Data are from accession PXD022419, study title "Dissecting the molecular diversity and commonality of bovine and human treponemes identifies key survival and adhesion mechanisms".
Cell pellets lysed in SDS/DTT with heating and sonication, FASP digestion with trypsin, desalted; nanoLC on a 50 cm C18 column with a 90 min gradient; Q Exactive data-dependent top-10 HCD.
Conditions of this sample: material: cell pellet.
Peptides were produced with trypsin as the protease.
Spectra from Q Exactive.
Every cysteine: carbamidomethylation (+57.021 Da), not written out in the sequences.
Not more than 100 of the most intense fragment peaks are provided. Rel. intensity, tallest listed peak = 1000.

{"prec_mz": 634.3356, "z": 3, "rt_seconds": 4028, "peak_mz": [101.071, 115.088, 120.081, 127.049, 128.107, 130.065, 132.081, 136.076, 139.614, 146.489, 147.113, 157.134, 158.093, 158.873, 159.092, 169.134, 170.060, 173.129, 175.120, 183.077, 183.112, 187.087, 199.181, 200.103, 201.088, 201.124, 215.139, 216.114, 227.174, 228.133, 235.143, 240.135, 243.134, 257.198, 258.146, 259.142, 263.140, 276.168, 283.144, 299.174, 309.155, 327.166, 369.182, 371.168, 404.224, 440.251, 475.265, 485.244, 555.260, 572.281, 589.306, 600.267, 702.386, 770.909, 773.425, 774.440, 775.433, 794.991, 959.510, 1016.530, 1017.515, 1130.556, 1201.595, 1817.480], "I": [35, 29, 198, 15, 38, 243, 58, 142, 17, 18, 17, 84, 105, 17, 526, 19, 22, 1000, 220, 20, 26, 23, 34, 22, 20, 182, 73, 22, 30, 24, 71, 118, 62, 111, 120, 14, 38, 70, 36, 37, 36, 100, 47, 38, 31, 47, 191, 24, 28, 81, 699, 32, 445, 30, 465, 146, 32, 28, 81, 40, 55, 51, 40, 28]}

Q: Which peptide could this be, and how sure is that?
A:
1) SIGSILEANGWAINAQTR (confident, 99%)

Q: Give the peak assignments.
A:
175.120 → y1
276.168 → y2
404.224 → y3
475.265 → y4
589.306 → y5
702.386 → y6
773.425 → y7
959.510 → y8
1016.530 → y9
201.124 → b2
258.146 → b3
158.093 → y1-NH3
259.142 → y2-NH3
572.281 → y5-NH3
183.112 → b2-H2O
240.135 → b3-H2O
327.166 → b4-H2O
440.251 → b5-H2O
173.129 → a2
183.077 → int. EA-H2O
199.181 → int. IL-CO
200.103 → int. AQ
201.088 → int. EA
215.139 → int. LE-CO
227.174 → int. IL
228.133 → int. IN
243.134 → int. LE
299.174 → int. AIN
101.071 → Q immonium
159.092 → W immonium